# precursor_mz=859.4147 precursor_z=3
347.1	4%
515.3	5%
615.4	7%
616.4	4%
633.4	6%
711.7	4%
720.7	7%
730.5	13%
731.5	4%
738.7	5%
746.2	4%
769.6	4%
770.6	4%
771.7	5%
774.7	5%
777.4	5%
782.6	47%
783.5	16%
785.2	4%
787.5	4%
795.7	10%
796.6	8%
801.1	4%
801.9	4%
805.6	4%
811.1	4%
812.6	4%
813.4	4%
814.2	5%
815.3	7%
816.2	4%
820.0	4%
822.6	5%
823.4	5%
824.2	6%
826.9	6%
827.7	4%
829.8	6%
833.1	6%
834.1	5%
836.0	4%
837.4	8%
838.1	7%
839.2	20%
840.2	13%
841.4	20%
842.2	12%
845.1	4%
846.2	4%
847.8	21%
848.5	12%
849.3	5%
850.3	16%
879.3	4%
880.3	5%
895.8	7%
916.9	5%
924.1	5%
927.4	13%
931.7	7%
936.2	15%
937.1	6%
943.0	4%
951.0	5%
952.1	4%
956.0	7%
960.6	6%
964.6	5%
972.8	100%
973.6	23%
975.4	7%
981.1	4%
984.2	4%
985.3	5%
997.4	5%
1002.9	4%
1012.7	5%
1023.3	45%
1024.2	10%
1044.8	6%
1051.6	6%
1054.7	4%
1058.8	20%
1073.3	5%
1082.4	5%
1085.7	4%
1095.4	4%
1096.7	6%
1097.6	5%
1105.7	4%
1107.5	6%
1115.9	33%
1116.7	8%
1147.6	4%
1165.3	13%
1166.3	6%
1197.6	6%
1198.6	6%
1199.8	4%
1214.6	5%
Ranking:
1. C[Carbamidomethyl]SVNATPQQMPQAEKEVENFLR, 0.90
PTMs: carbamidomethylation on C1; Formula: C108H174N32O37S2; Error: +2.5 ppm; Bond coverage: 8 of 21; Protein: Presequence protease, mitochondrial (Pitrm1, A0A0G2K6D5); Position in protein: 779-800; Measured neutral mass: 2575.222 Da
Marked peaks:
347.1  b3
730.5  y12(2+)
795.7  y13(2+)
841.4  b8-NH3
842.2  b8-NH3 13C
972.8  y16(2+)
1023.3  y17(2+)
1058.8  y18(2+)
1115.9  y19(2+)
1165.3  y20(2+)
1214.6  b11

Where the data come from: The material is from Rattus norvegicus. Conditions of this sample: material: neonatal rat cardiomyocytes, membrane protein fraction. The proteins were cleaved with trypsin. Spectra were acquired on Orbitrap Fusion Lumos. Expect fragment mass errors of up to 0.5 m/z.